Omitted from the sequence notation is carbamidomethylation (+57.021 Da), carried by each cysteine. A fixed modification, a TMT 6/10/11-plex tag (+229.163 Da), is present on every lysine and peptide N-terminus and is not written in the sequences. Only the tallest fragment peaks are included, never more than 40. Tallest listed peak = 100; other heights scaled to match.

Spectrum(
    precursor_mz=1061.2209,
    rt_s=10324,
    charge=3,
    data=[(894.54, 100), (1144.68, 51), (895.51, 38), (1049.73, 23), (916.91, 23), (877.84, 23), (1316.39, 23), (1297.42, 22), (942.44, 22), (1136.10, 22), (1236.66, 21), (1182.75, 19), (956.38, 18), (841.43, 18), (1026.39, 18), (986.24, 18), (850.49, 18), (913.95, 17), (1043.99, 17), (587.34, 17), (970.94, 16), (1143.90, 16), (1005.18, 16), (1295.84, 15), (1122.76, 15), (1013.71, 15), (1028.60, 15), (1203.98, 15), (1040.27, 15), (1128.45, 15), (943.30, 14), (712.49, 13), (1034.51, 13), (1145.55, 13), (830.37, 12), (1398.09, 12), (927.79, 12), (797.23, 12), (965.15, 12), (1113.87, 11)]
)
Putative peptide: MILPSNALLLEEEAWNAYPNFCK
Confidence: probable
Mods: only the fixed ones | Formula: C140[13C]8H227N31[15N]2O40S2 | Share of listed intensity explained: 34% | Backbone bonds with an ion: 6 of 22 | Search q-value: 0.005 | Measured neutral mass: 3180.641 Da | Residues whose order the peaks leave open: M1-L3, P4-A7, E11-A14, W15-Y18, P19-K23
Fragment assignments: b3 (587.34); b14 2+ (877.84); y5 (894.54); y5 13C (895.51); y16 2+ (1113.87); b18 2+ (1144.68); b9 (1182.75); b10 (1295.84)

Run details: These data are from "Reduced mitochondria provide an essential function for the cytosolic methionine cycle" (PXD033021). The sample was sourced from Paratrimastix pyriformis. Recorded for this sample: material: cells; tmt channels: differential centrifugation subcellular fractions (LOPIT). The peptides come from proteins digested with trypsin. Instrument and fragmentation method: Orbitrap Fusion, CID. The fragment scans are low resolution (about ±0.5 m/z).